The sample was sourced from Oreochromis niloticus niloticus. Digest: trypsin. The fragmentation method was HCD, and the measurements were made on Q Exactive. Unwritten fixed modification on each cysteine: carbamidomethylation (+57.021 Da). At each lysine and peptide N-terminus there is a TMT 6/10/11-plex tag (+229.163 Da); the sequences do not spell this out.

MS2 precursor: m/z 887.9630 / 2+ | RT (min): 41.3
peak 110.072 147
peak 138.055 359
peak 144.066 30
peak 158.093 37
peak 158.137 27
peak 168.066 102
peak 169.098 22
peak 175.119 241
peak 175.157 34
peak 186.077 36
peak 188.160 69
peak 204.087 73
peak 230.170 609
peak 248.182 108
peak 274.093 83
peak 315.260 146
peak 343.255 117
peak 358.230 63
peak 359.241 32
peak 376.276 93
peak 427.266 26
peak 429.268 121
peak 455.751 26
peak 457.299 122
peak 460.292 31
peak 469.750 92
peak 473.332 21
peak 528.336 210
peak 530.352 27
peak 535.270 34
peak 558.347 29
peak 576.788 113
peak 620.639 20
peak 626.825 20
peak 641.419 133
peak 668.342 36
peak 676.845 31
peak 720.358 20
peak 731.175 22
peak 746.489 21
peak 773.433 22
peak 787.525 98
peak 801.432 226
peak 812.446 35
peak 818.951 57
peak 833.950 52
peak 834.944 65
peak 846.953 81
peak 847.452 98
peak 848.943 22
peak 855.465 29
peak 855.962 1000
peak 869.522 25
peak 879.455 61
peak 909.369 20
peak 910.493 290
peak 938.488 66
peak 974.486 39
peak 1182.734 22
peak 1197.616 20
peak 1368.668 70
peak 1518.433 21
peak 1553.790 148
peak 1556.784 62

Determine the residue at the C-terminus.
R = arginine.

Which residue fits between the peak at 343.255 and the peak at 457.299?
The residue matching the gap of 114.044 is asparagine (N), residue mass 114.043.

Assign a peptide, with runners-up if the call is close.
LNTQDHMM(ox)VTALR (90%); or LNTQDHM(ox)MVTALR (10%)

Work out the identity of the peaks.
m/z 175.119: y1+
m/z 359.241: y3+
m/z 460.292: y4+
m/z 974.486: y8+
m/z 343.255: b1+
m/z 457.299: b2+
m/z 558.347: b3+
m/z 801.432: b5+
m/z 938.488: b6+
m/z 469.750: b6++
m/z 535.270: b7++
m/z 158.093: y1-NH3+
m/z 1368.668: y12-CH4SO+
m/z 315.260: a1+
m/z 530.352: a3+
m/z 773.433: a5+
m/z 910.493: a6+
m/z 855.962: parent-CH4SO++
m/z 879.455: parent-NH3++
m/z 110.072: imm H
m/z 230.170: intact tag

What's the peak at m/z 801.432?
m/z 801.432 is due to b5+, that is, the first 5 residues (LNTQD), charge 1+.

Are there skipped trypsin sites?
Count: 0.

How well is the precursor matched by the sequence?
The error is +2.6 ppm, given a calculated m/z of 887.9607.